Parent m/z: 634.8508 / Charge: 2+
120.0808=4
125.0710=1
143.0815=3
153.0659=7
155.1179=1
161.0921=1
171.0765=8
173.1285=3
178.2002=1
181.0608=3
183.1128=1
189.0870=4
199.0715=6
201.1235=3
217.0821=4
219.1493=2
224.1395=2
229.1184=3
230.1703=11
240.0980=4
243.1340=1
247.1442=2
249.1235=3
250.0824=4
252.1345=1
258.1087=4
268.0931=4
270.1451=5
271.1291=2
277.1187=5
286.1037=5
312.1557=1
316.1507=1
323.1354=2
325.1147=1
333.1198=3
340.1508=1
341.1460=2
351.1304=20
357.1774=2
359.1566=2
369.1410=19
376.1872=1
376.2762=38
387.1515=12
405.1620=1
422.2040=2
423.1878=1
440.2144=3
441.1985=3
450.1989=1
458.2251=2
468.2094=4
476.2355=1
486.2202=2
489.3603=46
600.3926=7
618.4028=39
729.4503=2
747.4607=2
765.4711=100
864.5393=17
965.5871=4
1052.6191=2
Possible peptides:
  ESSTVFELK[TMT6plex] (0.99)
Modifications: a TMT 6/10/11-plex tag on K9
Molecular formula: C54[13C]4H94N11[15N]O19
Calculated monoisotopic mass: 1267.6863 Da
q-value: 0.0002
Source protein: Elongin-B (Elob, P62869)
Precursor neutral mass: 1267.687 Da
Labelled peaks:
120.0808=4 <immonium F>
125.0710=1 <?>
143.0815=3 <?>
153.0659=7 <?>
155.1179=1 <?>
161.0921=1 <?>
171.0765=8 <?>
173.1285=3 <TV-CO internal>
178.2002=1 <?>
181.0608=3 <?>
183.1128=1 <TV-H2O internal>
189.0870=4 <a2+>
199.0715=6 <b2-H2O+>
201.1235=3 <TV internal>
217.0821=4 <b2+>
219.1493=2 <VF-CO internal>
224.1395=2 <?>
229.1184=3 <?>
230.1703=11 <tag ion>
240.0980=4 <?>
243.1340=1 <EL internal>
247.1442=2 <VF internal>
249.1235=3 <FE-CO internal>
250.0824=4 <?>
252.1345=1 <?>
258.1087=4 <?>
268.0931=4 <?>
270.1451=5 <?>
271.1291=2 <?>
277.1187=5 <FE internal>
286.1037=5 <b3-H2O+>
312.1557=1 <?>
316.1507=1 <?>
323.1354=2 <?>
325.1147=1 <?>
333.1198=3 <?>
340.1508=1 <?>
341.1460=2 <?>
351.1304=20 <?>
357.1774=2 <?>
359.1566=2 <?>
369.1410=19 <?>
376.1872=1 <VFE internal>
376.2762=38 <y1+>
387.1515=12 <b4-H2O+>
405.1620=1 <b4+>
422.2040=2 <?>
423.1878=1 <?>
440.2144=3 <?>
441.1985=3 <?>
450.1989=1 <?>
458.2251=2 <?>
468.2094=4 <?>
476.2355=1 <?>
486.2202=2 <b5-H2O+>
489.3603=46 <y2+>
600.3926=7 <y3-H2O+>
618.4028=39 <y3+>
729.4503=2 <?>
747.4607=2 <y4-H2O+>
765.4711=100 <y4+>
864.5393=17 <y5+>
965.5871=4 <y6+>
1052.6191=2 <y7+>

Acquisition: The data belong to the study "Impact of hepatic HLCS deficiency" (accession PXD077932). The biological source of the sample is Mus musculus. Experimental condition: run type: fraction series; material: liver; genotype: Hlcs floxed; time: 24 h fasted; tmt mix: eGFP-injected control and iCre-injected Hlcs liver knockout; fraction: 18. Digestion enzyme: trypsin. Peptides were fragmented with HCD and the spectra were recorded on Orbitrap Fusion Lumos.